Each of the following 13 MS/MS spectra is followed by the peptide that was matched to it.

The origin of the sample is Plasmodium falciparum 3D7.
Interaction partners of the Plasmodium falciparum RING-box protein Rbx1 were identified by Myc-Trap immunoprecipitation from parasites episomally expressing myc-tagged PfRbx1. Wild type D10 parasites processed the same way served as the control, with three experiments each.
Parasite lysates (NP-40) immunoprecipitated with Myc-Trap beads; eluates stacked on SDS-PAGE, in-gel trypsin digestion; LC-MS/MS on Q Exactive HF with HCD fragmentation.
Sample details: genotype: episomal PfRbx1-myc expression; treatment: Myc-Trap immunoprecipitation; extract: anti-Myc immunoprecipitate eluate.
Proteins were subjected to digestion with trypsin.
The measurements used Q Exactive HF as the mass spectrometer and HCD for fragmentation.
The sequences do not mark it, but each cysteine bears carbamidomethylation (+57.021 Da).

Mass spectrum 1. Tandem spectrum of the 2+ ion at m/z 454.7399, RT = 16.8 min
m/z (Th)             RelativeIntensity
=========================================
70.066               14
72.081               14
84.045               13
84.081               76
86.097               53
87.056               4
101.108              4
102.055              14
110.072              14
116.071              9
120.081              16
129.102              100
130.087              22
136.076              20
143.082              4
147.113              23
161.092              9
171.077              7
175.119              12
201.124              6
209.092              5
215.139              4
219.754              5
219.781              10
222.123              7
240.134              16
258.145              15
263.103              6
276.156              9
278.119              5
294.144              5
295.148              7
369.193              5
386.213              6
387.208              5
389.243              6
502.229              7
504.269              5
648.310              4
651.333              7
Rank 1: EKFDIEK (fairly high)
Assignments:
147.113  y1
276.156  y2
389.243  y3
504.269  y4
651.333  y5
258.145  b2
129.102  y1-H2O
130.087  y1-NH3
240.134  b2-H2O
387.208  b3-H2O
502.229  b4-H2O
102.055  a1
84.045  E-H2O immonium
84.081  K-NH3 immonium
86.097  L/I immonium
101.108  K immonium
120.081  F immonium

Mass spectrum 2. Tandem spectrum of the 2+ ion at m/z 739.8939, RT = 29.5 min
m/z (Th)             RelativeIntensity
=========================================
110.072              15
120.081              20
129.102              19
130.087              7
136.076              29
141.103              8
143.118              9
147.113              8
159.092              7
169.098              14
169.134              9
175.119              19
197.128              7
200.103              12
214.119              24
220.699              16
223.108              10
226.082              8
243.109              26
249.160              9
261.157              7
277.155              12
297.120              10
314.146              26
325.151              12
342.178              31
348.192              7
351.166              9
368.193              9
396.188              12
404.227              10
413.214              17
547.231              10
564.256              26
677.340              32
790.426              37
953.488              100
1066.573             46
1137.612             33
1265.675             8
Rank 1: VNQAIYLICTGAR (high)
Assignments:
175.119  y1
404.227  y4
564.256  y5
677.340  y6
790.426  y7
953.488  y8
1066.573  y9
1137.612  y10
1265.675  y11
214.119  b2
342.178  b3
413.214  b4
547.231  y5-NH3
325.151  b3-NH3
396.188  b4-NH3
200.103  int(QA)
243.109  int(NQ)
249.160  int(IY-CO)
277.155  int(IY)
314.146  int(NQA)
348.192  int(AIY)
136.076  Y immonium

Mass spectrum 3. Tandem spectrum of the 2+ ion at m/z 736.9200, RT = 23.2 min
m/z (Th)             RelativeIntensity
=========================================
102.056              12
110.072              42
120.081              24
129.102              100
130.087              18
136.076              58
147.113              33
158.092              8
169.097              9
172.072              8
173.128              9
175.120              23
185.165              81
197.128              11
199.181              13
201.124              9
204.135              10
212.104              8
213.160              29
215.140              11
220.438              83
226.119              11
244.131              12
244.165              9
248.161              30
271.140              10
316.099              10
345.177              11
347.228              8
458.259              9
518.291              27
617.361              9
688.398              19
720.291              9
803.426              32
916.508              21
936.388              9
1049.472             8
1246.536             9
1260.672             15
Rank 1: VITDKLDAVGNVTK (high)
Assignments:
147.113  y1
248.161  y2
347.228  y3
518.291  y5
617.361  y6
688.398  y7
803.426  y8
916.508  y9
1260.672  y12
213.160  b2
129.102  y1-H2O
130.087  y1-NH3
185.165  a2
271.140  int(VGN)
345.177  int(TDK)
458.259  int(ITDK)

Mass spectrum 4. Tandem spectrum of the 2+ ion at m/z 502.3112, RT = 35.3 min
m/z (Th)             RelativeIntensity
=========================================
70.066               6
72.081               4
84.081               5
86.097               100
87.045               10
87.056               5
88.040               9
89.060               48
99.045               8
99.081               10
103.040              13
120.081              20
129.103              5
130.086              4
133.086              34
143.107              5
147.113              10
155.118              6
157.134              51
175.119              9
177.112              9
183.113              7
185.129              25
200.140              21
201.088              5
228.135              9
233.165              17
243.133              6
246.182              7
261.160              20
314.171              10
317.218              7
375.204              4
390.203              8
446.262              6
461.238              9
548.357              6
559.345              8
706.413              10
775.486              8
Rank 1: ALLFLEAVK (high)
Assignments:
147.113  y1
246.182  y2
317.218  y3
446.262  y4
559.345  y5
706.413  y6
185.129  b2
129.103  y1-H2O
130.086  y1-NH3
157.134  a2
201.088  int(EA)
233.165  int(LF-CO)
243.133  int(LE)
261.160  int(LF)
314.171  int(LEA)
390.203  int(FLE)
461.238  int(FLEA)
72.081  V immonium
84.081  K-NH3 immonium
86.097  L/I immonium
120.081  F immonium

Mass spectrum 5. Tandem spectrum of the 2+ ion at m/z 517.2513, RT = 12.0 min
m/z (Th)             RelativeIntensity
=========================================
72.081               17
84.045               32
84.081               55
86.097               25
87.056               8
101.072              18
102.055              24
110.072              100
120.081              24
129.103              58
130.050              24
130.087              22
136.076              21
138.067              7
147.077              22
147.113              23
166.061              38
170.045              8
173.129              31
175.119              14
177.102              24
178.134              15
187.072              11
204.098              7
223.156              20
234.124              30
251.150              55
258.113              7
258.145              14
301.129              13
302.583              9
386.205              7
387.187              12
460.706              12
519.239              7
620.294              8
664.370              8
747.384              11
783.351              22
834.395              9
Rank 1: LHYTDQEK (high)
Assignments:
147.113  y1
519.239  y4
620.294  y5
783.351  y6
460.706  y7++
251.150  b2
129.103  y1-H2O
130.087  y1-NH3
258.145  y2-H2O
386.205  y3-H2O
387.187  y3-NH3
223.156  a2
84.045  E-H2O immonium
84.081  K-NH3 immonium
86.097  L/I immonium
101.072  Q immonium
102.055  E immonium
110.072  H immonium
136.076  Y immonium

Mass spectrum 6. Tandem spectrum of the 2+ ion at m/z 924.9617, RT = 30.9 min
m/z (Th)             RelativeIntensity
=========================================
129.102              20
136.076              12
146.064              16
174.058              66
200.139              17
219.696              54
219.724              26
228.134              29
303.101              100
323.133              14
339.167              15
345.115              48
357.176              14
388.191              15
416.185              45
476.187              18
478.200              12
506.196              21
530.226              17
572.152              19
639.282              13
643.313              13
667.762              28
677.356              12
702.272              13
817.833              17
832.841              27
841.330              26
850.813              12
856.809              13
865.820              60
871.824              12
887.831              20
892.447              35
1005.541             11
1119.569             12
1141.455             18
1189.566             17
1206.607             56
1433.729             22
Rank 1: [Acetyl]-MEINISNITNSSNNKK (high)
Assignments:
677.356  y6
892.447  y8
1005.541  y9
1119.569  y10
1206.607  y11
1433.729  y13
174.058  b1
303.101  b2
416.185  b3
530.226  b4
643.313  b5
129.102  y1-H2O
146.064  a1
388.191  a3
200.139  int(IN-CO)
228.134  int(IN)
339.167  int(EIN-H2O)
357.176  int(EIN)

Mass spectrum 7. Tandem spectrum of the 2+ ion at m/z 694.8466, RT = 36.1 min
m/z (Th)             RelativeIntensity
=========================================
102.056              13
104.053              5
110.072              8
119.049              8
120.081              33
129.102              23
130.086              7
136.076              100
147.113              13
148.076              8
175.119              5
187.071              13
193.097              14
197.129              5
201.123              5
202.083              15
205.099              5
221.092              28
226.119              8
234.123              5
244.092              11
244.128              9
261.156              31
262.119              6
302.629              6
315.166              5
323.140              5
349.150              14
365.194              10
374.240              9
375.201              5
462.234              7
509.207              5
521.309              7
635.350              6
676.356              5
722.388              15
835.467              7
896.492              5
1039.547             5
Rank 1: YGEGFLSNFINK (high)
Assignments:
147.113  y1
261.156  y2
374.240  y3
521.309  y4
635.350  y5
722.388  y6
835.467  y7
221.092  b2
129.102  y1-H2O
130.086  y1-NH3
244.128  y2-NH3
193.097  a2
187.071  int(GE)
201.123  int(LS)
202.083  int(SN)
205.099  int(GF)
234.123  int(NF-CO)
244.092  int(GEG)
262.119  int(NF)
315.166  int(LSN)
349.150  int(SNF)
375.201  int(NFI)
462.234  int(FLSN)
102.056  E immonium
120.081  F immonium
136.076  Y immonium

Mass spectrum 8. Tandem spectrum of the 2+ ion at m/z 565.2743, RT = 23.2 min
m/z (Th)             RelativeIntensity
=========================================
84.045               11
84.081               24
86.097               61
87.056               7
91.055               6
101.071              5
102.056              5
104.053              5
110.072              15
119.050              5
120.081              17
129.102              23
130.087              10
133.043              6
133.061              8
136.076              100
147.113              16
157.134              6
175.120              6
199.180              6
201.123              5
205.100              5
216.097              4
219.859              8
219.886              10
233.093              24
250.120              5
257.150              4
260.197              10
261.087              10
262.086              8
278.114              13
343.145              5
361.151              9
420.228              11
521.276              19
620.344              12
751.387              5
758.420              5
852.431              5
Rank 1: YNTMVTCLK (high)
Assignments:
147.113  y1
260.197  y2
420.228  y3
521.276  y4
620.344  y5
751.387  y6
852.431  y7
278.114  b2
129.102  y1-H2O
130.087  y1-NH3
261.087  b2-NH3
361.151  b3-H2O
250.120  a2
201.123  int(VT)
216.097  int(NT)
262.086  int(TC)
84.081  K-NH3 immonium
86.097  L/I immonium
87.056  N immonium
104.053  M immonium
133.043  C(cam) immonium
136.076  Y immonium

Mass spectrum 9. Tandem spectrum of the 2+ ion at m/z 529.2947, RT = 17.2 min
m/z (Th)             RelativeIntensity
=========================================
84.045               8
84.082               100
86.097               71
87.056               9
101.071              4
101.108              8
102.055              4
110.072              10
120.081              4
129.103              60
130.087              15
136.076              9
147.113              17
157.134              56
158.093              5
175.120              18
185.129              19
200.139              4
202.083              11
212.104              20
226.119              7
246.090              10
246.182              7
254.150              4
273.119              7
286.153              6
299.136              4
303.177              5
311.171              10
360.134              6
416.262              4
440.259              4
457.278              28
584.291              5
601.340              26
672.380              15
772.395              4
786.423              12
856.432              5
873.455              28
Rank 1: ALSNAANLQR (fairly high)
Assignments:
175.120  y1
303.177  y2
416.262  y3
601.340  y5
672.380  y6
786.423  y7
873.455  y8
185.129  b2
158.093  y1-NH3
286.153  y2-NH3
856.432  y8-NH3
254.150  b3-H2O
157.134  a2
202.083  int(SN)
273.119  int(SNA)
84.045  Q-NH3 immonium
86.097  L/I immonium
87.056  N immonium
101.071  Q immonium

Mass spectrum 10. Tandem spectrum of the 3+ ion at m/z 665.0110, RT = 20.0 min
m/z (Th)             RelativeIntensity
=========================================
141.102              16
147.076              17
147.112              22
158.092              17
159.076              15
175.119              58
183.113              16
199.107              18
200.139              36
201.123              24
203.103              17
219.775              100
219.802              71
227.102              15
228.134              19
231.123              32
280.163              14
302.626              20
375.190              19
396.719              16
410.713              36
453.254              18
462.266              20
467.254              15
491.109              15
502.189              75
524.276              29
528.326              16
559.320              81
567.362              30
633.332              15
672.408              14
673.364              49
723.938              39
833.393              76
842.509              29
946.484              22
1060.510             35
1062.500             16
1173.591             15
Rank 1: AKHFQHALNICNPSSLR (high)
Assignments:
175.119  y1
462.266  y4
559.320  y5
280.163  y5++
673.364  y6
833.393  y7
946.484  y8
1060.510  y9
1173.591  y10
200.139  b2
375.190  b6++
410.713  b7++
467.254  b8++
524.276  b9++
158.092  y1-NH3
183.113  b2-NH3
201.123  int(SL)
228.134  int(LN)

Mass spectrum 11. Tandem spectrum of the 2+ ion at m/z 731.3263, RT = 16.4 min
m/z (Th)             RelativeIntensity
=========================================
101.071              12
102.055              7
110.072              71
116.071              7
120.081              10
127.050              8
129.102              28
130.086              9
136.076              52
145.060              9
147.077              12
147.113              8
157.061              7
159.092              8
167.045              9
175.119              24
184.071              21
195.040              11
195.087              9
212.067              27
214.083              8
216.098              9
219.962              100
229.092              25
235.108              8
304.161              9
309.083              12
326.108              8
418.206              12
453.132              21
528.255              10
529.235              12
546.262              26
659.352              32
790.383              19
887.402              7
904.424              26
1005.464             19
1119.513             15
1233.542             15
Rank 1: NNNNTNMIQNER (high)
Assignments:
175.119  y1
304.161  y2
418.206  y3
546.262  y4
659.352  y5
790.383  y6
904.424  y7
1005.464  y8
1119.513  y9
1233.542  y10
229.092  b2
528.255  y4-H2O
529.235  y4-NH3
887.402  y7-NH3
212.067  b2-NH3
326.108  b3-NH3
101.071  Q immonium
102.055  E immonium

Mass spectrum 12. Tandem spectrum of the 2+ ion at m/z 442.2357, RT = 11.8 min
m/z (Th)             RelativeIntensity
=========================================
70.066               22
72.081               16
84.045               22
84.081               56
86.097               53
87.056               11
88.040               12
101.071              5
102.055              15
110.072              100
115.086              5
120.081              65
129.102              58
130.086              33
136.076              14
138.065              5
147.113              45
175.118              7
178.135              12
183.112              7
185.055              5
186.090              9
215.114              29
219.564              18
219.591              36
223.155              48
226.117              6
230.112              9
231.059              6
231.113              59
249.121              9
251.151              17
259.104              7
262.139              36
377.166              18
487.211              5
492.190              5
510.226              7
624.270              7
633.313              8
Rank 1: HIGSDNLK (fairly high)
Assignments:
147.113  y1
633.313  y6
251.151  b2
510.226  b5
624.270  b6
129.102  y1-H2O
130.086  y1-NH3
223.155  a2
84.081  K-NH3 immonium
86.097  L/I immonium
87.056  N immonium
88.040  D immonium
110.072  H immonium

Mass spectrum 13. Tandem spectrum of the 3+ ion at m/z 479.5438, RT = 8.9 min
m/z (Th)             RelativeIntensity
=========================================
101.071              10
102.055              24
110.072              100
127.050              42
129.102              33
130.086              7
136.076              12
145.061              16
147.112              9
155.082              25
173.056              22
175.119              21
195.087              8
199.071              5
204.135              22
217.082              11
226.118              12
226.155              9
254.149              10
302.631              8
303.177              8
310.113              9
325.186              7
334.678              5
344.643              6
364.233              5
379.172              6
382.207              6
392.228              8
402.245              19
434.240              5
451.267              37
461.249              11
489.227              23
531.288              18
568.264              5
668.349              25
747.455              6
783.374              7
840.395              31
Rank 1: GDESAHGDHEVQR (high)
Assignments:
175.119  y1
303.177  y2
402.245  y3
531.288  y4
668.349  y5
334.678  y5++
783.374  y6
840.395  y7
489.227  y8++
568.264  y10++
173.056  b2
145.061  a2
195.087  int(HG)
199.071  int(ES-H2O)
217.082  int(ES)
310.113  int(HGD)
101.071  Q immonium
102.055  E immonium
110.072  H immonium